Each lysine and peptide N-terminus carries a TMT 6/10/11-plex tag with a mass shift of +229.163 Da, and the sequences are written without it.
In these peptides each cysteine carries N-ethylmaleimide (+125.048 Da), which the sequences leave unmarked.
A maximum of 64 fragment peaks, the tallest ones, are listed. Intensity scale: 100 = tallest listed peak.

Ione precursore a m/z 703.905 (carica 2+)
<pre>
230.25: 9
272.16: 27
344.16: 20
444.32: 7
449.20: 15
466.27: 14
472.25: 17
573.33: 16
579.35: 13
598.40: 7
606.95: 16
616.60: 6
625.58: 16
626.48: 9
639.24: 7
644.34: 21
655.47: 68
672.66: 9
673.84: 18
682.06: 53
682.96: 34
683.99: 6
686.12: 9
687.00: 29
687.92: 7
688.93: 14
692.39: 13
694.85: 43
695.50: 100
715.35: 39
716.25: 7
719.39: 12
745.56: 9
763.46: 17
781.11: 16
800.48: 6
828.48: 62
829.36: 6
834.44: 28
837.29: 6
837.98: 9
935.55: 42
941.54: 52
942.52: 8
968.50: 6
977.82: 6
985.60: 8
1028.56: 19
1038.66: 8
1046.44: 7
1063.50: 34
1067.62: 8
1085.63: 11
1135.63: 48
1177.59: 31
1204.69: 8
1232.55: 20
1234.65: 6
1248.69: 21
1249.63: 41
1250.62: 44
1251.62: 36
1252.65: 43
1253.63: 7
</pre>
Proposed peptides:
  NQTAALISGFR (prob. 0.99)
PTMs: only the fixed ones
Formula: C59[13C]4H104N17[15N]O18
Monoisotopic mass: 1405.7881 Da
Observed mass: 1405.795 Da
Order not fixed by the main ion series: none
Peak annotations: 344.16 b1+ | 444.32 a2+ | 449.20 y4-NH3+ | 466.27 y4+ | 472.25 b2+ | 573.33 b3+ | 579.35 y5+ | 644.34 b4+ | 692.39 y6+ | 694.85 precursor-H2O++ | 715.35 b5+ | 716.25 b5+ isotope | 763.46 y7+ | 800.48 a6+ | 828.48 b6+ | 829.36 b6+ isotope | 834.44 y8+ | 935.55 y9+ | 941.54 b7+ | 942.52 b7+ isotope | 1028.56 b8+ | 1046.44 y10-NH3+ | 1063.50 y10+ | 1067.62 b9-H2O+ | 1085.63 b9+ | 1204.69 a10+ | 1232.55 b10+

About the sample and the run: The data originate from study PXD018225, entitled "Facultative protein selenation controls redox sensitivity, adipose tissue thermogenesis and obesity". The sample was taken from Mus musculus. enzyme=trypsin. Mass spectrometer: LTQ Orbitrap Velos. Fragmentation method: CID. Expect fragment mass errors of up to 0.5 m/z.